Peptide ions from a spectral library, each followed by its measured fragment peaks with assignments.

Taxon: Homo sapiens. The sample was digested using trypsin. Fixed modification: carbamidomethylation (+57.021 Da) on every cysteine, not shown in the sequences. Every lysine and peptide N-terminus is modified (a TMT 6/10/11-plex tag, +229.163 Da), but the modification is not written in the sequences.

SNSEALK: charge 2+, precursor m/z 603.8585
100.103/1.4%
102.056/1.2% [imm(E)]
155.126/1.3%
159.900/1.2%
173.149/7.3%
175.119/1.7%
175.156/2.6%
176.159/8.6%
186.153/5.6%
188.159/10.1%
190.996/1.2%
202.082/1.7% [internal-NS]
208.058/1.2%
219.148/2.1%
224.821/1.3%
229.167/1.0%
230.170/100.0% [whole tag]
248.180/2.1%
272.171/5.4%
277.536/1.3%
288.119/1.5% [internal-SEA]
289.207/12.6% [a1+]
313.246/1.1%
317.202/19.1% [b1+]
330.715/1.2%
331.125/1.2% [internal-NSE]
334.230/1.6%
342.254/1.4%
376.276/39.3% [y1+]
402.163/1.3% [internal-NSEA]
403.251/7.6% [a2+]
431.245/13.4% [b2+]
489.361/20.7% [y2+]
490.285/5.9% [a3+]
518.277/11.6% [b3+]
560.397/27.7% [y3+]
565.246/1.3%
594.853/2.5% [p-H2O++]
595.347/5.9% [p-NH3++]
619.327/11.4% [a4+]
629.310/1.8% [b4-H2O+]
647.320/39.9% [b4+]
689.441/7.3% [y4+]
690.363/7.6% [a5+]
700.364/1.5%
718.356/43.8% [b5+]
718.483/1.8%
718.826/1.4%
776.466/12.7% [y5+]
786.458/1.4%
803.441/6.2% [a6+]
831.440/22.3% [b6+]
834.061/1.5%
848.477/1.4%
849.449/9.8%
873.481/1.7% [y6-NH3+]
890.524/8.6%
896.494/1.7%
898.477/1.5%
977.550/17.4%
1019.561/1.8%
1030.559/1.5%
1031.560/8.5%
1048.586/29.2%
How sure: 99%

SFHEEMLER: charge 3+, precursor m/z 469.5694
102.055/9.2% [imm(E)]
104.053/3.4% [imm(M)]
110.072/100.0% [imm(H)]
112.087/2.5% [imm(R-NH3)]
115.087/1.5%
116.071/3.3%
120.081/4.6% [imm(F)]
136.075/1.9%
173.149/2.1%
175.119/21.9% [y1+]
175.156/1.2%
176.160/2.4%
188.159/1.7%
215.139/2.3% [internal-LE-CO]
217.137/2.9% [internal-ML-CO]
226.119/1.4%
229.167/2.0%
230.170/19.2% [whole tag]
231.097/1.7% [internal-EE-CO]
233.096/1.3% [internal-EM-CO]
241.082/1.3% [internal-EE-H2O]
243.133/3.1% [internal-LE]
245.132/1.7% [internal-ML]
252.098/1.1%
259.092/3.7% [internal-EE]
261.090/2.1% [internal-EM]
267.109/1.4% [internal-HE]
269.124/4.4%
287.135/4.1% [y2-NH3+]
287.171/6.9%
289.207/5.2% [a1+]
291.671/1.1%
299.192/2.5%
301.168/5.5% [b3++]
304.162/4.3% [y2+]
313.684/2.5%
315.177/5.5%
315.259/1.2%
316.202/1.0%
317.202/27.1% [b1+]
321.156/1.1%
343.254/1.2%
351.693/1.0%
365.689/5.1% [b4++]
372.123/1.6% [internal-EEM-H2O]
375.273/1.1%
376.275/4.8%
382.206/1.8%
390.133/2.0% [internal-EEM]
400.219/2.6% [y3-NH3+]
416.257/2.1%
417.246/6.1% [y3+]
430.212/4.2% [b5++]
434.261/1.1%
436.276/18.8% [a2+]
446.260/4.2% [b2-H2O+]
463.269/1.5%
464.270/44.9% [b2+]
473.328/2.9%
499.288/1.4%
517.298/3.9%
531.259/1.0% [y4-NH3+]
546.378/1.9%
548.286/11.4% [y4+]
563.338/1.1%
573.334/4.6% [a3+]
596.362/2.2%
601.328/6.8% [b3+]
626.363/1.2%
640.304/4.4%
654.356/1.2%
659.320/3.1% [y5-H2O+]
677.328/11.0% [y5+]
708.435/1.1%
753.388/1.7%
779.464/1.9%
780.477/6.1%
788.356/3.0% [y6-H2O+]
806.371/10.7% [y6+]
937.598/8.8%
How sure: 99%

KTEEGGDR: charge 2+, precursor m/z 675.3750
107.954/1.2%
112.087/10.2% [imm(R-NH3)]
113.071/6.0%
115.087/2.9%
116.071/5.6%
133.212/1.1%
152.475/1.2%
155.126/6.8%
158.092/7.0% [y1-NH3+]
173.149/5.8%
175.119/100.0% [y1+]
175.156/2.2%
186.152/1.8%
188.159/2.9%
202.058/1.1%
212.103/1.5%
230.170/36.0% [whole tag]
234.625/1.2%
238.104/1.3%
248.181/2.0%
255.108/1.9%
273.119/5.0% [y2-NH3+]
347.163/1.2% [y3+]
359.251/1.8%
387.161/2.7% [y4-NH3+]
404.135/1.6%
404.188/49.8% [y4+]
409.262/2.9%
424.542/1.4%
429.302/1.4%
430.307/3.7%
433.310/1.8%
473.784/2.5% [b4++]
515.218/4.2% [y5-H2O+]
533.230/22.6% [y5+]
559.434/2.1% [a1+]
566.303/1.8%
579.313/1.5% [b7-H2O++]
579.401/2.0%
587.428/16.5% [b1+]
588.319/19.6% [b7++]
590.616/1.3%
596.818/2.5%
597.322/7.4%
604.472/1.2%
636.352/1.4%
645.356/14.0%
653.362/4.6%
659.389/1.8%
662.279/2.6% [y6+]
688.477/4.4% [b2+]
716.002/1.4%
763.317/11.6% [y7+]
789.535/8.7% [a3+]
817.517/16.3% [b3+]
918.564/6.8% [a4+]
946.568/18.0% [b4+]
1000.480/1.4%
1003.557/1.8%
1017.507/10.4%
1020.514/6.9%
1035.507/2.7%
1037.546/1.9%
1039.500/1.8%
1060.591/1.5% [b6+]
1078.627/2.0%
1103.597/2.2%
1120.581/9.9%
1131.591/6.1%
1147.584/2.1%
1151.609/1.6%
1157.588/5.0%
1173.609/2.1%
1174.599/16.8%
1175.620/42.0% [b7+]
1177.596/16.2%
1191.619/41.9%
1220.643/1.6%
1220.913/1.4%
1314.699/1.8%
1331.734/14.3%
How sure: 99%

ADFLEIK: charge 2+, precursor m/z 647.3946
104.766/7.5%
108.374/7.3%
151.716/8.4%
225.047/9.6%
230.170/100.0% [whole tag]
253.284/8.0%
273.212/10.9% [a1+]
301.208/10.8% [b1+]
354.012/8.2%
376.276/45.2% [y1+]
416.235/79.9% [b2+]
444.411/10.1%
489.360/41.4% [y2+]
563.300/46.7% [b3+]
618.402/31.8% [y3+]
676.388/18.5% [b4+]
731.471/12.8%
805.433/76.2% [b5+]
918.515/12.4% [b6+]
1135.665/14.1%
1136.647/40.2%
1138.655/12.0%
How sure: 98%

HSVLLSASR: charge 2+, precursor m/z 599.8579
109.061/4.1%
110.071/19.3% [imm(H)]
112.087/7.1% [imm(R-NH3)]
113.896/4.7%
155.126/4.8%
158.093/8.7% [y1-NH3+]
175.119/36.4% [y1+]
211.641/5.1%
230.170/100.0% [whole tag]
245.124/19.6% [y2-NH3+]
254.239/4.5%
290.536/4.6%
300.192/7.9% [internal-SVL]
339.235/10.0% [a1+]
359.100/5.5%
367.229/24.5% [b1+]
454.262/7.7% [b2+]
533.304/7.4% [y5+]
535.328/8.5% [b3-H2O+]
550.941/4.6%
553.330/37.1% [b3+]
646.391/7.8% [y6+]
666.410/28.6% [b4+]
745.461/7.8% [y7+]
832.486/45.6% [y8+]
969.546/20.2%
1040.583/23.9%
How sure: 99%